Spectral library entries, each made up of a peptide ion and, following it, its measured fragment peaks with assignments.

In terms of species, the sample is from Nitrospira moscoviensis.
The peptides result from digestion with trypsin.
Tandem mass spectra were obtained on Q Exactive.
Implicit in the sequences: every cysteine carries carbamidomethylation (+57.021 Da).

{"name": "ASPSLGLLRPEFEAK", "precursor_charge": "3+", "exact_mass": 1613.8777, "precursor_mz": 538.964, "mz": [301.058, 218.149, 680.382, 299.060, 129.102, 185.091, 147.112, 131.081, 157.096, 130.086, 580.325, 636.865, 159.075, 167.081, 417.034, 173.127, 167.054, 1159.645, 120.080, 1142.613, 227.101, 486.273, 201.122, 223.062, 361.025, 942.501, 200.138, 728.910, 183.148, 113.070, 346.973, 720.356, 199.107, 280.164, 149.044, 1055.583, 175.118, 494.259, 136.075, 1211.665, 159.090, 978.444, 168.055, 1013.548, 1239.671, 169.051, 989.542, 261.154, 1360.751, 440.290, 241.092, 1213.674, 685.372, 239.094, 455.215, 584.293, 252.107, 1114.620, 298.175, 772.401, 329.182, 416.036, 258.144, 666.390], "intensity": [100, 93, 93, 84, 81, 60, 59, 56, 51, 48, 48, 45, 44, 39, 35, 35, 29, 27, 27, 27, 24, 20, 20, 19, 18, 17, 17, 17, 16, 15, 15, 14, 14, 13, 13, 12, 12, 12, 11, 11, 11, 11, 11, 11, 11, 10, 10, 10, 9, 9, 9, 9, 8, 8, 8, 8, 8, 8, 8, 8, 8, 7, 7, 7], "assignment": ["", "y2", "y12++", "", "y1-H2O", "int. SP", "y1", "a2", "int. SP-CO", "y1-NH3", "y10++", "y11++", "b2", "int. SP-H2O", "", "", "", "y10", "F immonium", "y10-NH3", "int. PE", "y8-H2O++", "y2-NH3", "", "", "", "y2-H2O", "y13++", "", "", "", "y6", "int. PE-CO", "int. PSL-H2O", "", "", "", "y4", "", "", "", "", "", "", "", "", "y8", "", "", "", "", "", "", "", "", "", "", "", "int. PSL", "", "y3-H2O", "", "int. SLG", ""]}
Certainty: 99%

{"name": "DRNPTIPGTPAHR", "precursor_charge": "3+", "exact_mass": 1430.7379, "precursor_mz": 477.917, "mz": [110.071, 167.055, 129.102, 239.094, 300.060, 225.042, 175.118, 299.060, 370.121, 120.081, 296.103, 130.086, 147.112, 136.075, 735.377, 295.100, 669.360, 241.091, 168.056, 226.042, 185.164, 155.081, 741.355, 386.178, 301.057, 149.044, 493.249, 101.071, 584.273, 630.305, 638.333, 480.264, 221.083, 1068.215, 355.067, 235.143, 836.236, 152.070, 155.092, 691.366, 158.092, 314.113, 1433.380, 740.346, 226.117, 283.637, 566.260, 1357.958, 697.354, 203.138, 223.063, 237.125, 285.010, 133.042, 213.446, 113.070, 141.066, 316.162, 313.029, 105.039], "intensity": [100, 96, 84, 81, 60, 59, 58, 57, 40, 39, 38, 37, 36, 35, 33, 32, 32, 32, 31, 28, 28, 26, 26, 24, 24, 24, 24, 23, 22, 20, 20, 20, 18, 18, 17, 17, 17, 17, 16, 16, 15, 15, 15, 14, 14, 14, 14, 14, 13, 13, 13, 12, 12, 12, 11, 11, 11, 11, 10, 10], "assignment": ["H immonium", "", "", "", "", "", "y1", "", "", "", "", "", "", "", "y7", "", "a6", "", "", "", "", "", "", "b3", "", "", "", "", "b5", "", "y6", "y4", "", "", "", "", "", "", "", "", "y1-NH3", "", "", "", "", "b5-H2O++", "b5-H2O", "", "b6", "", "", "", "", "", "", "", "", "", "", ""]}
Certainty: 99%

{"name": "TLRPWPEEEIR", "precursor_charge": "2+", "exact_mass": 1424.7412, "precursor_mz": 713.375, "mz": [288.202, 1055.510, 175.118, 371.238, 1138.545, 187.143, 772.380, 691.361, 112.087, 215.138, 1110.553, 1009.505, 597.797, 546.287, 115.086, 880.467, 654.369, 158.092, 284.139, 417.245, 271.175, 256.143, 253.164, 157.108, 626.374, 343.245, 958.451, 485.187, 156.113, 755.352, 102.055, 528.261, 881.456, 324.130, 662.854, 116.071, 704.867, 354.213, 684.317, 1251.622, 505.257, 169.096, 125.071, 253.093, 227.102, 1094.525, 1194.577, 1223.644, 981.510, 1195.563, 569.781, 699.328, 141.102, 110.071, 606.812, 1269.629, 159.091, 852.465, 524.281, 1066.527, 356.144, 129.102, 594.331, 1095.510], "intensity": [100, 74, 56, 48, 45, 40, 34, 29, 18, 17, 17, 14, 14, 13, 13, 13, 12, 12, 12, 12, 11, 10, 9, 8, 8, 8, 7, 7, 6, 6, 6, 6, 5, 5, 5, 5, 5, 5, 4, 4, 4, 4, 4, 4, 4, 4, 4, 4, 4, 4, 3, 3, 3, 3, 3, 3, 3, 3, 3, 3, 3, 3, 3, 3], "assignment": ["y2", "y8", "y1", "b3", "b9", "a2", "y6", "", "R-NH3 immonium", "b2", "a9", "b8", "y9-NH3++", "y4", "", "b7", "b5", "y1-NH3", "int. PW", "y3", "y2-NH3", "int. PW-CO", "", "y1-H2O", "a5", "a3", "y7", "int. PEEE", "", "y6-NH3", "E immonium", "y8++", "", "", "y10++", "", "prec-NH3++", "b3-NH3", "", "b10", "b8++", "", "", "", "int. PE", "", "y9-NH3", "a10", "a8", "", "b9++", "", "", "", "", "", "W immonium", "a7", "", "", "int. PEE", "", "", ""]}
Certainty: 99%

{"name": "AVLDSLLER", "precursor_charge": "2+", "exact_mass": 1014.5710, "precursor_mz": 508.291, "mz": [86.097, 72.081, 143.117, 845.463, 72.462, 129.102, 171.112, 84.081, 175.118, 617.356, 136.075, 732.380, 147.112, 181.085, 72.467, 495.278, 72.470, 183.113, 84.045, 201.124, 120.080, 139.075, 101.071, 470.332, 209.052, 440.753, 470.388, 100.076, 92.908, 306.468, 110.023, 81.007, 208.204, 96.941, 110.071, 178.014, 269.737, 260.195, 83.328, 85.849], "intensity": [100, 75, 65, 33, 29, 28, 27, 26, 26, 25, 25, 22, 17, 16, 13, 13, 12, 12, 11, 11, 11, 9, 9, 9, 8, 8, 8, 8, 8, 7, 7, 7, 7, 7, 7, 7, 7, 6, 6, 6], "assignment": ["L/I immonium", "V immonium", "a2", "y7", "", "", "b2", "", "y1", "y5", "", "y6", "", "", "", "", "", "int. SL-H2O", "E-H2O immonium", "int. SL", "", "", "", "", "", "", "", "", "", "", "", "", "", "", "", "", "", "", "", ""]}
Certainty: 98%

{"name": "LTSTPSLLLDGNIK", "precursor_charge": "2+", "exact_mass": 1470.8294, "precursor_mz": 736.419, "mz": [159.091, 215.138, 1069.623, 110.071, 129.102, 187.143, 431.259, 136.075, 120.081, 130.065, 147.112, 142.122, 546.282, 373.208, 171.076, 298.174, 175.119, 659.364, 266.148, 1070.611, 185.092, 284.160, 885.527, 157.096, 772.444, 223.156, 197.128, 535.311, 972.560, 130.086, 251.149, 169.132, 383.267, 228.132, 152.107, 411.260, 227.100, 115.086, 460.239, 301.039, 807.565, 140.755, 367.198, 280.165, 170.059, 400.184, 1491.335, 240.133, 119.049, 125.071, 587.087, 272.122, 211.144, 773.458, 169.097, 138.065, 186.123, 117.594, 460.661, 226.118, 181.097, 166.849, 293.021, 253.389], "intensity": [100, 92, 85, 77, 73, 62, 60, 53, 48, 45, 42, 40, 38, 34, 34, 33, 33, 32, 31, 31, 29, 29, 25, 24, 23, 23, 22, 21, 21, 20, 19, 19, 18, 18, 18, 17, 17, 16, 16, 15, 15, 15, 15, 15, 14, 14, 14, 14, 14, 13, 13, 13, 13, 13, 13, 13, 12, 12, 12, 12, 12, 11, 11, 11], "assignment": ["", "b2", "y10", "", "y1-H2O", "a2", "y4", "", "", "", "y1", "", "y5", "", "", "int. PSL", "", "y6", "", "", "", "b3-H2O", "y8", "", "y7", "", "b2-H2O", "y10++", "y9", "y1-NH3", "", "", "", "", "", "", "", "", "", "", "", "", "", "int. PSL-H2O", "", "", "", "", "", "", "", "", "", "", "", "", "", "", "", "", "", "", "", ""]}
Certainty: 99%